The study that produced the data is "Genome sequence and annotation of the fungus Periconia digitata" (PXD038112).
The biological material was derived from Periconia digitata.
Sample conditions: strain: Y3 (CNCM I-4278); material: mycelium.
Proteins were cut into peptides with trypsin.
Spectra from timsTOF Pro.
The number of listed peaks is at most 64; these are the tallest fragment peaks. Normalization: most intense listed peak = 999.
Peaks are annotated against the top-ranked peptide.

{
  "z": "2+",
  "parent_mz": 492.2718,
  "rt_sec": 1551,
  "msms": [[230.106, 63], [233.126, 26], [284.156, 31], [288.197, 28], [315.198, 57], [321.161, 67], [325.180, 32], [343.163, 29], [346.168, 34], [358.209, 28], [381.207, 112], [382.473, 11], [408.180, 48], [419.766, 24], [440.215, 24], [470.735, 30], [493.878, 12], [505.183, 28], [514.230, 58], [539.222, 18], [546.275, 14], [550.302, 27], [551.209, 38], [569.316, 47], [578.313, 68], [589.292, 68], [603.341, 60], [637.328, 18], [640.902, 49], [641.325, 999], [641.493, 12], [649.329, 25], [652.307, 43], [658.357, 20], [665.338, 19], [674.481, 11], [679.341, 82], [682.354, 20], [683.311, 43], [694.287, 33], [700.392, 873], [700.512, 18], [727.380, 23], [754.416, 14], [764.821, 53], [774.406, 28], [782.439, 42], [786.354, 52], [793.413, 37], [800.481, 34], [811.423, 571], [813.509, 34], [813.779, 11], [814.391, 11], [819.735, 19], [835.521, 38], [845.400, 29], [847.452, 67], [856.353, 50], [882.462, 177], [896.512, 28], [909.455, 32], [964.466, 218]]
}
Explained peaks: 288.20 y2 +IR, 603.34 y5 +SLD, 700.39 y6 +P, 896.51 y8 +PV, 284.16 b3 +SPV, 381.21 b4 +P, 782.44 y7-NH3
Assignment: SPVPSLDIR [more likely than not]
Measured neutral mass: 982.529 Da